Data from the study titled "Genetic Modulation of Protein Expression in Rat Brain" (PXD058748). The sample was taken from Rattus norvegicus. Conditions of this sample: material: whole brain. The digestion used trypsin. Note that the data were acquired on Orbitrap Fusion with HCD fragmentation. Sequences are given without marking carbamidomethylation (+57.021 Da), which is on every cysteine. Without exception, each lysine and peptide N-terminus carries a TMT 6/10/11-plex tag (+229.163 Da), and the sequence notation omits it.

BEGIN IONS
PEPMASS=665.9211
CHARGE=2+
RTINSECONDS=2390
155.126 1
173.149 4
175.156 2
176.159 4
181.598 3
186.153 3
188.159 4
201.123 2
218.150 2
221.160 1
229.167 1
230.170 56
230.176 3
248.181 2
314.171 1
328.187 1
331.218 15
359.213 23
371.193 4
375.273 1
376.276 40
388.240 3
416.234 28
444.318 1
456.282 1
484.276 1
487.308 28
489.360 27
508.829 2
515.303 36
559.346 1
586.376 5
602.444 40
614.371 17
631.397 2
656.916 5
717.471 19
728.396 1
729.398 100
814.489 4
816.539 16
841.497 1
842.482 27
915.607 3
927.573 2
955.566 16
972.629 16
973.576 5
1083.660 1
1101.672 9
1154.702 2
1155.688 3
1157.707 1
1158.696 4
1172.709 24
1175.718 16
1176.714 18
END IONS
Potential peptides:
* EGVVDILK, probability 0.99
Modifications: only the fixed ones; Precursor error: +0.2 ppm; Intensity explained: 81%; Bonds covered: 7 of 7; Taxon: Rattus norvegicus; Observed mass: 1329.828 Da
Matched peaks:
729.398	b5
230.170	intact tag
376.276	y1
602.444	y3
515.303	b3
416.234	b2
487.308	a3
842.482	b6
489.360	y2
359.213	b1
717.471	y4
614.371	b4
816.539	y5
972.629	y7
955.566	b7
331.218	a1
586.376	a4
656.916	parent-18^2+
814.489	a6
371.193	internal GVVD
915.607	y6
388.240	a2
927.573	a7
314.171	internal VVD
328.187	internal VDI